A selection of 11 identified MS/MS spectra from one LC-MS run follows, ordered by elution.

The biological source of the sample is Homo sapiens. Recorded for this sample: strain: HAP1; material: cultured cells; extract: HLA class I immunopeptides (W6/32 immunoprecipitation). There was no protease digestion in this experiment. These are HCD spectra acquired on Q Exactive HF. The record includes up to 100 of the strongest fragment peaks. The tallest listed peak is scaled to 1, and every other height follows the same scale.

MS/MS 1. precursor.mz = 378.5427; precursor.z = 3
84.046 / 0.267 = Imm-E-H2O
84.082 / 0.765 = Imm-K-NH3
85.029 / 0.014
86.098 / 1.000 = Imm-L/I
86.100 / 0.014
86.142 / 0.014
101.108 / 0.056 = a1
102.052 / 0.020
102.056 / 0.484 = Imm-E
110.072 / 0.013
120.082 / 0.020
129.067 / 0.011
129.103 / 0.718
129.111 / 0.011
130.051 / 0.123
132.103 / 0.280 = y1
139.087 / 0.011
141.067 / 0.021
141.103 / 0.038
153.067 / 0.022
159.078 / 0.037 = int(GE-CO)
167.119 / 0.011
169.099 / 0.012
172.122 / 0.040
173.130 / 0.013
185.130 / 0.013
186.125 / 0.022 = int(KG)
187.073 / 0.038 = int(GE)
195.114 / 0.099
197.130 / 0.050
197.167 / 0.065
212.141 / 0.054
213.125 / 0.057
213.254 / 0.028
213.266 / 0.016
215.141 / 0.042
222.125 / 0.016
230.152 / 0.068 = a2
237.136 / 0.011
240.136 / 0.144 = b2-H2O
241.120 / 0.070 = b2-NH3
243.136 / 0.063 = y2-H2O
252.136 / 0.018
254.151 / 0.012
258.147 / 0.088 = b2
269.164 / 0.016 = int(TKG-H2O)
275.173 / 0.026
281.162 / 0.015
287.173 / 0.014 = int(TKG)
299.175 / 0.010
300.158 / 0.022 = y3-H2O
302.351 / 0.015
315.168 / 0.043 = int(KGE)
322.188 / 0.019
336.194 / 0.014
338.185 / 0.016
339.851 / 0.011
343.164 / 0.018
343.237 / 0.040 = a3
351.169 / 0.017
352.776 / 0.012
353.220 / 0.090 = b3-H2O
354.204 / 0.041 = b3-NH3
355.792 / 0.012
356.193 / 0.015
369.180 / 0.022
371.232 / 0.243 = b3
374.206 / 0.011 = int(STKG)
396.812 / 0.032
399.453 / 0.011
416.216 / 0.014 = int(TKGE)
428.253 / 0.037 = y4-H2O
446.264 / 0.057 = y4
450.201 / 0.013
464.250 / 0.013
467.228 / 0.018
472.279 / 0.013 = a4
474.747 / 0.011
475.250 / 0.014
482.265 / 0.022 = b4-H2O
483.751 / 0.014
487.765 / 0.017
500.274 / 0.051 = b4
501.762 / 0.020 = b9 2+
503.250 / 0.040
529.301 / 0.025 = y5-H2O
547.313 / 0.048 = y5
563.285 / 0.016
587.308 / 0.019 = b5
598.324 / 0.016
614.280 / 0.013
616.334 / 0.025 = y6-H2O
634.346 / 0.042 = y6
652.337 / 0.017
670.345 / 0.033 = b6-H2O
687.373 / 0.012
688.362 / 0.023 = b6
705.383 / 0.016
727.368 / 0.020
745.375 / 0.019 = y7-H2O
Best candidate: KEIESTKGEL, probability 99%
Measured neutral mass: 1132.606 Da

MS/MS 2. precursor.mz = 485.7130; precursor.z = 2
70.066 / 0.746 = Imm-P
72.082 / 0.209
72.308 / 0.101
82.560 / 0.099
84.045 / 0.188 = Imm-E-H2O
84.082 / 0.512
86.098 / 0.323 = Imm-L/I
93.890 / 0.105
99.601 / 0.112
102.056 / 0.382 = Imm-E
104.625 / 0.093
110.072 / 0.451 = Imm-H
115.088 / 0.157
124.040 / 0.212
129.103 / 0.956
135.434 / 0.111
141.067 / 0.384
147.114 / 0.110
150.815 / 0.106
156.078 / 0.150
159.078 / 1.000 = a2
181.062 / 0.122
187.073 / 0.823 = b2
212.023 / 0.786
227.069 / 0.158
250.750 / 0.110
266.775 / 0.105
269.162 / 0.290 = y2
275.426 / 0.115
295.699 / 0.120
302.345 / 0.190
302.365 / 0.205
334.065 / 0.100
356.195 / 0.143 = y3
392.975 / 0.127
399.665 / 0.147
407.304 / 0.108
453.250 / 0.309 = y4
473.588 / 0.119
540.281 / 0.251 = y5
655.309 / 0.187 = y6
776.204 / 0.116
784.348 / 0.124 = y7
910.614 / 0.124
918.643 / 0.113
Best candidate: GEEDSPSHI, probability 99%
Measured neutral mass: 969.411 Da

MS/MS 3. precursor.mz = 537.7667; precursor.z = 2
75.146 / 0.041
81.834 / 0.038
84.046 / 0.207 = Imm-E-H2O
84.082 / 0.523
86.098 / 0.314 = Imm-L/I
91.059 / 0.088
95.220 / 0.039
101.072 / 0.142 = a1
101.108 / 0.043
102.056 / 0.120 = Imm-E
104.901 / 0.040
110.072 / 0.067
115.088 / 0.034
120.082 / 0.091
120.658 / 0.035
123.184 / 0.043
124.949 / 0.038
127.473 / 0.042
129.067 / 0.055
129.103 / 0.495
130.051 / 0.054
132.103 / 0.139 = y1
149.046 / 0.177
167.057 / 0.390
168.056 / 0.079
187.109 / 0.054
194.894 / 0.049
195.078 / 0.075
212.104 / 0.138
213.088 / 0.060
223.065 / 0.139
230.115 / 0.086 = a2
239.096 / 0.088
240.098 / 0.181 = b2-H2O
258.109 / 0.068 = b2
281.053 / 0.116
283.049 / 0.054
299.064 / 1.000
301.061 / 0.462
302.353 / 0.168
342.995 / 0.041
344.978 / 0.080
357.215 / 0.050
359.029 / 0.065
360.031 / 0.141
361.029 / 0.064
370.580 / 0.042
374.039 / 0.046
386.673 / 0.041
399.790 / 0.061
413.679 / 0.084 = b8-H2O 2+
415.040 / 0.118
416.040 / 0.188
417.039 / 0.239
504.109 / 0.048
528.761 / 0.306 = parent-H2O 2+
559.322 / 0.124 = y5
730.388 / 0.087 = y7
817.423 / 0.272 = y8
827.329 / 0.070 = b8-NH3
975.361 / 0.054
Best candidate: QESGNGRDVL, probability 90%
Measured neutral mass: 1073.519 Da

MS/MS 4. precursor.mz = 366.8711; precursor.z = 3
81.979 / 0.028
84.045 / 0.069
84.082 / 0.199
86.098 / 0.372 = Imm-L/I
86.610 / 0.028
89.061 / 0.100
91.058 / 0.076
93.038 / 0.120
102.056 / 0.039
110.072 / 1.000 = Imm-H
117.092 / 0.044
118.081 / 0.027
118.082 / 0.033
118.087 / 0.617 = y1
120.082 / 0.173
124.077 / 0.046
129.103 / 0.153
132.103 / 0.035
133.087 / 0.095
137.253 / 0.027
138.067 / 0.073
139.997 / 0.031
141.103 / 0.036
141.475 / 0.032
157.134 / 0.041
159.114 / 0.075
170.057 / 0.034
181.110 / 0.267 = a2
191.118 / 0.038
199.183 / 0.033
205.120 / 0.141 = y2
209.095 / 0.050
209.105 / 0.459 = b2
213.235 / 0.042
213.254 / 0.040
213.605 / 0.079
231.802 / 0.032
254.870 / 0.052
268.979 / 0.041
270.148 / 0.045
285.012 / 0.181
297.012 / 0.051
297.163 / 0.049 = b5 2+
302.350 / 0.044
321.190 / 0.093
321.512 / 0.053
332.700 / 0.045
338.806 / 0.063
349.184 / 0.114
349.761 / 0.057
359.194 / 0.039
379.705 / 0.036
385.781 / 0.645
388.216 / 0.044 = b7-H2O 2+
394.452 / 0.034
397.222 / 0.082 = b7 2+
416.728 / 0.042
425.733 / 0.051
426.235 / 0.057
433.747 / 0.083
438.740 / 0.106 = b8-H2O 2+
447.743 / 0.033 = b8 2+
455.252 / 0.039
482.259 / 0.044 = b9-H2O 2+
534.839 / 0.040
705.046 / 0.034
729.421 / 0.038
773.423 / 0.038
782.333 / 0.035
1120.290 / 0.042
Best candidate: HAIDRVTTSV, probability 98%
Measured neutral mass: 1097.591 Da

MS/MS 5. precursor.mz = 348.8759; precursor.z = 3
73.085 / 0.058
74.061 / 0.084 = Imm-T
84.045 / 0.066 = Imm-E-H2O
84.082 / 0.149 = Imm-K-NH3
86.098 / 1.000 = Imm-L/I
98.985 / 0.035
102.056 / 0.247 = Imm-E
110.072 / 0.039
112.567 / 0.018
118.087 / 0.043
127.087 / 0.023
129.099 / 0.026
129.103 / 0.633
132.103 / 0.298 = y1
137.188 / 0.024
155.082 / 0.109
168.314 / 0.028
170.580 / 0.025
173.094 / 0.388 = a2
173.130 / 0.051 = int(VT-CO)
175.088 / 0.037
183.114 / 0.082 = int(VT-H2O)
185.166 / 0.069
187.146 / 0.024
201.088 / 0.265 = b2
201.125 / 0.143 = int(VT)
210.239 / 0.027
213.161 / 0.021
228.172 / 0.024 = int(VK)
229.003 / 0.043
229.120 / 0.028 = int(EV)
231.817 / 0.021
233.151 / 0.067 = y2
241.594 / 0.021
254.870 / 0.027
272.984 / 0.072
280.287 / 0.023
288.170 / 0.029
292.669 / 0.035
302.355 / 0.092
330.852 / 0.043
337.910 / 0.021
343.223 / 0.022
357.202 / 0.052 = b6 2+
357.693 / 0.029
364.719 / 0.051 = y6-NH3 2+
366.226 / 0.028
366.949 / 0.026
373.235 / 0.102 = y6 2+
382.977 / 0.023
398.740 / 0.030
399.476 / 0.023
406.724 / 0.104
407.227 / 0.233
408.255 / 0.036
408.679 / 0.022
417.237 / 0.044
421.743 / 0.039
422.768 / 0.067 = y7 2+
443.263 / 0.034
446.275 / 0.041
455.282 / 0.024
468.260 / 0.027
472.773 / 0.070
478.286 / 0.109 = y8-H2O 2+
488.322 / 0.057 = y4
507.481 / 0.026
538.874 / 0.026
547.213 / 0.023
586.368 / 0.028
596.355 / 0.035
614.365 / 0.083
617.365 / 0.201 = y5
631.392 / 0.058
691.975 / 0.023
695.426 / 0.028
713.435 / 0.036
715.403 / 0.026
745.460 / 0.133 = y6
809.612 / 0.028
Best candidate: AEVKERVTL, probability 99%
Measured neutral mass: 1043.606 Da

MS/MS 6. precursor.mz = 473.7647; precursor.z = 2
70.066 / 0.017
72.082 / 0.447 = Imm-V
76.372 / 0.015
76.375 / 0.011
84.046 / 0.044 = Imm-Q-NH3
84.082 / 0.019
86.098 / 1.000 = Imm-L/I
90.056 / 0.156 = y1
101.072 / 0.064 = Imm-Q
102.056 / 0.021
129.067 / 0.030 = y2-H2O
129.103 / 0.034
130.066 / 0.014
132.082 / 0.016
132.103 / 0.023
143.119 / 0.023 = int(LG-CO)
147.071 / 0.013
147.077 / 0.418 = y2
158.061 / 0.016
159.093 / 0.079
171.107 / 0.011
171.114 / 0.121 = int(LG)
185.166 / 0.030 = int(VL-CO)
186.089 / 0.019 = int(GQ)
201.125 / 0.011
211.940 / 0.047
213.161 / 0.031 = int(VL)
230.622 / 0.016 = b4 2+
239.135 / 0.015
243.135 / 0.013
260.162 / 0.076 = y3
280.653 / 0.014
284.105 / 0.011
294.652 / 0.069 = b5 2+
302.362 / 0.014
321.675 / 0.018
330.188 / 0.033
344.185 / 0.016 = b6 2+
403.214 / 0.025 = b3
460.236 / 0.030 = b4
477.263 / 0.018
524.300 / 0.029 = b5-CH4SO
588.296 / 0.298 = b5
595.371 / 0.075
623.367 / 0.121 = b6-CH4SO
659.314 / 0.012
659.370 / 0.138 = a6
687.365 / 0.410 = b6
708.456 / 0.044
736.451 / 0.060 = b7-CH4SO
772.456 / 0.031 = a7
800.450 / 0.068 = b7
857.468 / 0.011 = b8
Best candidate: RM[Oxidation]VGQVLGA, probability 99%
Measured neutral mass: 945.515 Da

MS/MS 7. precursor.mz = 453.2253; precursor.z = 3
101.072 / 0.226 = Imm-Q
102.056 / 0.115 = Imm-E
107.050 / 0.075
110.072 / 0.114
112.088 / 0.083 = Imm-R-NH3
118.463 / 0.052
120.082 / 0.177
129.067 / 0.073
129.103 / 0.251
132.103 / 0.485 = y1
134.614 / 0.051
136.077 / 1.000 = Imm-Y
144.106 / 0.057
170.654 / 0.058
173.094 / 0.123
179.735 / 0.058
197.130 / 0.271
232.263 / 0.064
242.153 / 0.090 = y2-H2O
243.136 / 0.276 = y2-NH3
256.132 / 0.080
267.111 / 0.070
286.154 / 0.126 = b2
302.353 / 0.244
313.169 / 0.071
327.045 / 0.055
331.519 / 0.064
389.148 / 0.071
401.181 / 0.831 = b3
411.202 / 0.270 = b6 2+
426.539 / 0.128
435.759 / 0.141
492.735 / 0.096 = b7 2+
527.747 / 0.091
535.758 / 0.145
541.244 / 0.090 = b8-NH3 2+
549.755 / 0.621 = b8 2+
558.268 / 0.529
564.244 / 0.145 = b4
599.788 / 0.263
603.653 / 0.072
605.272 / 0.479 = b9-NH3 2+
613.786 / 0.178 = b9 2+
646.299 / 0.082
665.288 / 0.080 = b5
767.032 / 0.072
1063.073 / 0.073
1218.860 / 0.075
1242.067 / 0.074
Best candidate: REDYTRYNQL, probability 99%
Measured neutral mass: 1356.654 Da

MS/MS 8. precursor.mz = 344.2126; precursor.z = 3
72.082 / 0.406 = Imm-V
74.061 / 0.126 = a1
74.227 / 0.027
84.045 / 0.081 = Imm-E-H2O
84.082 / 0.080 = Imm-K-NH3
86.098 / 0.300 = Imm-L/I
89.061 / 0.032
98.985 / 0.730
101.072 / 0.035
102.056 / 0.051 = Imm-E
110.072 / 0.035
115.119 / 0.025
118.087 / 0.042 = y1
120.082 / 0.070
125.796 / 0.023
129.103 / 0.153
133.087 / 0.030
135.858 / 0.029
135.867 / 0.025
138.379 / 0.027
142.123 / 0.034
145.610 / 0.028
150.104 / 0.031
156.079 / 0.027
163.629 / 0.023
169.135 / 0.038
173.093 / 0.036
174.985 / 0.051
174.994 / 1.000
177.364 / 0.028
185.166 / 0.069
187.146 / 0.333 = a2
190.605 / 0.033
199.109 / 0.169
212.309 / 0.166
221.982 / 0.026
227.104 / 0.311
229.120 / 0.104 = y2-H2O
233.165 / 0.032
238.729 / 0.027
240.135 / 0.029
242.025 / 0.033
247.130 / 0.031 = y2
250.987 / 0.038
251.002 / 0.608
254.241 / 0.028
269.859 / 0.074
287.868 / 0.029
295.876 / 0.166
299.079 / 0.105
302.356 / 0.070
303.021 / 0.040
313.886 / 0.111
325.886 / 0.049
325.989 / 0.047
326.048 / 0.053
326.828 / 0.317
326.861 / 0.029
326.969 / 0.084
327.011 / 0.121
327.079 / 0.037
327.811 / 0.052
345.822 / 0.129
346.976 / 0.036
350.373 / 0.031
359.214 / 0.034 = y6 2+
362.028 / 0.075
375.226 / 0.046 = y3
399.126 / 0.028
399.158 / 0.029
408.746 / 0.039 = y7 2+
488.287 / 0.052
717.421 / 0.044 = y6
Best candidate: TIVDKVKEV, probability 99%
Measured neutral mass: 1029.616 Da

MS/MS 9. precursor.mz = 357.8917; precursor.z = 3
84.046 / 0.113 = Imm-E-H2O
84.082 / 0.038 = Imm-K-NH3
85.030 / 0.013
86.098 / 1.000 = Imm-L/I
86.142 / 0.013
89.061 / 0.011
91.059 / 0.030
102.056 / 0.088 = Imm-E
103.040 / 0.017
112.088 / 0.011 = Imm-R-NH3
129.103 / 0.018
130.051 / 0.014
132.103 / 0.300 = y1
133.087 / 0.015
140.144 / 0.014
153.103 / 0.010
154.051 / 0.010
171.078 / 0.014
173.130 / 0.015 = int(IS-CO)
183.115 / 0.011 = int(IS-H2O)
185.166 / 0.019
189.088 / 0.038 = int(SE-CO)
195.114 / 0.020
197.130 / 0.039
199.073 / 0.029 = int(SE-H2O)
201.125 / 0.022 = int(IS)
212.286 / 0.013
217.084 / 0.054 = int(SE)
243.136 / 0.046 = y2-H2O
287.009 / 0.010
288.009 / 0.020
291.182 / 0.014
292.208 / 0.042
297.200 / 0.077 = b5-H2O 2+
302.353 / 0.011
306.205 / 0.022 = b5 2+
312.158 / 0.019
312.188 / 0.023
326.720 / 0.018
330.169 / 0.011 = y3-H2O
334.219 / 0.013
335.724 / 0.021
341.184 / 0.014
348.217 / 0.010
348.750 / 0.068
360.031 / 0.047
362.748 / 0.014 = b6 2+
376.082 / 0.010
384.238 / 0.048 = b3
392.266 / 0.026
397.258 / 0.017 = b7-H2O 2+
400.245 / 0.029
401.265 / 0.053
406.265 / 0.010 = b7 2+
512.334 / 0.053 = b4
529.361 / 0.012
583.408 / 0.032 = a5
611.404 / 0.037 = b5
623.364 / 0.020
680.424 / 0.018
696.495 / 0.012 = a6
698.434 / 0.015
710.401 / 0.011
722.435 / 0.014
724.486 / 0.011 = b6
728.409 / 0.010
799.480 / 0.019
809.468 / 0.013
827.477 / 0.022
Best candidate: RLNKVISEL, probability 99%
Measured neutral mass: 1070.653 Da

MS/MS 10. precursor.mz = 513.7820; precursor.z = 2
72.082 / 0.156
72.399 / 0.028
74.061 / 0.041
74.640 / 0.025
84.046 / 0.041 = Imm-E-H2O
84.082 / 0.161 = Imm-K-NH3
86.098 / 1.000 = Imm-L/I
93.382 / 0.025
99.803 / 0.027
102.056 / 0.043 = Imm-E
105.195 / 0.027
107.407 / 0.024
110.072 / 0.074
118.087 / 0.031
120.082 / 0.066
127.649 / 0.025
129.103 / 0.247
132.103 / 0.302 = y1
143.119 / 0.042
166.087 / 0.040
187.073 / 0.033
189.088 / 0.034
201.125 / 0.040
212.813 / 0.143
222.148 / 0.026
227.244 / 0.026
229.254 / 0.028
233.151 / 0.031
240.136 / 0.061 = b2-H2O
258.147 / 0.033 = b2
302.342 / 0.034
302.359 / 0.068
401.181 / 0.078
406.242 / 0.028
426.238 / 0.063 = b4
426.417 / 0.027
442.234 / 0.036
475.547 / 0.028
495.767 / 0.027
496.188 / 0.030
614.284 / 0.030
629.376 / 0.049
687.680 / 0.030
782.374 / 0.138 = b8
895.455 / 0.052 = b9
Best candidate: KEPAPDSGLL, probability 90%
Measured neutral mass: 1025.549 Da

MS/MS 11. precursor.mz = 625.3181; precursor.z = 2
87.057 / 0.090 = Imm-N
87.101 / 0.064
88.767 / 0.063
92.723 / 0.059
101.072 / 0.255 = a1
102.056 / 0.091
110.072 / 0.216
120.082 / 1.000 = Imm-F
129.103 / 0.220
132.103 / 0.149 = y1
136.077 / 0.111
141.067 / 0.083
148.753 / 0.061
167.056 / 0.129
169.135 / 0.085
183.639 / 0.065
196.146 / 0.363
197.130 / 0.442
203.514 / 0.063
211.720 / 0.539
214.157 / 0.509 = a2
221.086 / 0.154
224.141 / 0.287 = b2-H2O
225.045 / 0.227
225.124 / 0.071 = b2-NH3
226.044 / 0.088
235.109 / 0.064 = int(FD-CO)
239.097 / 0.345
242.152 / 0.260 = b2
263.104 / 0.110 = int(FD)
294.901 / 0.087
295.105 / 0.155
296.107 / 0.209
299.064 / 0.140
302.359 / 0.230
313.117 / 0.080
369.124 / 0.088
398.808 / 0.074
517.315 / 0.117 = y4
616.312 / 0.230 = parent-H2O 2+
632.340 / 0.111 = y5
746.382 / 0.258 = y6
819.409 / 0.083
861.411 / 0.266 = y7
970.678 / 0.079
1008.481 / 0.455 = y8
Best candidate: QLFDNDRTQL, probability 99%
Measured neutral mass: 1248.622 Da